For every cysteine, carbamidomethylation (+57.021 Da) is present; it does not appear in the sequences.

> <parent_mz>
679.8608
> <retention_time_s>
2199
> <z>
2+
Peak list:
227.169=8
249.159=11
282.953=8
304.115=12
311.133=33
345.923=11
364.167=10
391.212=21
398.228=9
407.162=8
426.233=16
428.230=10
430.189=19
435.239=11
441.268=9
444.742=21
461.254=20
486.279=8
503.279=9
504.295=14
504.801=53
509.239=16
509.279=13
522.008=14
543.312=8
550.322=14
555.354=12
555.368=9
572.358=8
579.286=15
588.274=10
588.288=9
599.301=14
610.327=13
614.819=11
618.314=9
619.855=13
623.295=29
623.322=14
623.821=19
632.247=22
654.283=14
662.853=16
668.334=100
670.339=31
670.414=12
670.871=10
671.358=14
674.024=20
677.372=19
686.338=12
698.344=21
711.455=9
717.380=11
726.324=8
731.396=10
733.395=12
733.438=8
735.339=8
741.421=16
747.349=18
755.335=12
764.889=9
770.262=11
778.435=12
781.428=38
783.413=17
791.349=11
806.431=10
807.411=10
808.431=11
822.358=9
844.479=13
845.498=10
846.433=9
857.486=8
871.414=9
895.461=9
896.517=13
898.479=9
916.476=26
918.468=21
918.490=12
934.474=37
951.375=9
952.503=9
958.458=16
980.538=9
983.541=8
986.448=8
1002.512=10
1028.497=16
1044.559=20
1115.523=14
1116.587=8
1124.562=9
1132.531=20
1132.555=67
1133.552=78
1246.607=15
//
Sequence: ILSEANIDINEK
Assignment confidence: 90%
Other contenders: none in contention
Modified residues: none; Formula: C58H99N15O22; Calculated monoisotopic mass: 1357.7089 Da; Matched intensity: 20%; Bonds covered: 6 of 11; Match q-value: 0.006; Protein match: Flavin-dependent thymidylate synthase (thyX, A0ABY6HSG3); Position in protein: 250-261
Fragment ions: 503.279 y4 | 610.327 b6-H2O | 618.314 y5 | 623.322 y11^2 | 623.821 y11^2 iso1 | 671.358 parent-NH3^2 | 731.396 y6 | 741.421 b7 | 898.479 y8-H2O | 916.476 y8 | 952.503 b9-NH3 | 1028.497 y9-NH3 | 1115.523 y10-NH3 | 1132.555 y10 | 1133.552 y10 iso1

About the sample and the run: The sample originates from Candidatus Lokiarchaeum ossiferum. Conditions of this sample: material: formaldehyde-crosslinked cell lysate; treatment: IgG beads (control); extract: immunoprecipitation, on-bead digest. Digestion protease: trypsin. Instrument for these spectra: timsTOF HT.